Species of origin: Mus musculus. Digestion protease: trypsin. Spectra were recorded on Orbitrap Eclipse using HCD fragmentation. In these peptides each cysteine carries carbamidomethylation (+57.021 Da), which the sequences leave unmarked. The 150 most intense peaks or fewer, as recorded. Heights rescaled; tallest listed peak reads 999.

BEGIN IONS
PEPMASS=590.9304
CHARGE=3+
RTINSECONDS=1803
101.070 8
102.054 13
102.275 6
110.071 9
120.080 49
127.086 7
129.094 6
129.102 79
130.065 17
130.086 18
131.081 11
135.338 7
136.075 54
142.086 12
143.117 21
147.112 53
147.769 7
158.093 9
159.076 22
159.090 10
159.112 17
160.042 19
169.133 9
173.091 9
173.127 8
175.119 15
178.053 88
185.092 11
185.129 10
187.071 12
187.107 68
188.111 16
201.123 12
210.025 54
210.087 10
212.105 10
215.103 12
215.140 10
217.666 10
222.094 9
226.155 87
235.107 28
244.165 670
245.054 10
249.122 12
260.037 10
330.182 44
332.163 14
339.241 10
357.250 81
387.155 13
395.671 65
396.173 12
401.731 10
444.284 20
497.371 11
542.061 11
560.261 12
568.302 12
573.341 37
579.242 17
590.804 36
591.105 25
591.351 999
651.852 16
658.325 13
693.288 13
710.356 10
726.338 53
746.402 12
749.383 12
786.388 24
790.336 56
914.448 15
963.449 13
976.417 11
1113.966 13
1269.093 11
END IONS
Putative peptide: ASSVTTFTGEPNM[Oxidation]CPR, good, 90%
Mods: oxidation on M13 | Elemental formula: C72H115N21O27S2 | Calculated mass: 1769.7713 Da | Matched intensity: 11% | Bonds covered: 6 of 15 | Protein: Cysteine-rich protein 2 (Crip2, Q9DCT8) | Order not shown by the fragments: A1-S2, S3-T8, G9-E10, M13-P15
Annotation:
mz,ion
102.054,immonium E
120.080,immonium F
131.081,a2
158.093,y1-NH3
159.076,b2
175.119,y1
387.155,y6-NH3++
395.671,y6++
396.173,y6++ isotope
579.242,y4
693.288,y5
726.338,y6-CH4SO
790.336,y6
963.449,b10-H2O
976.417,y8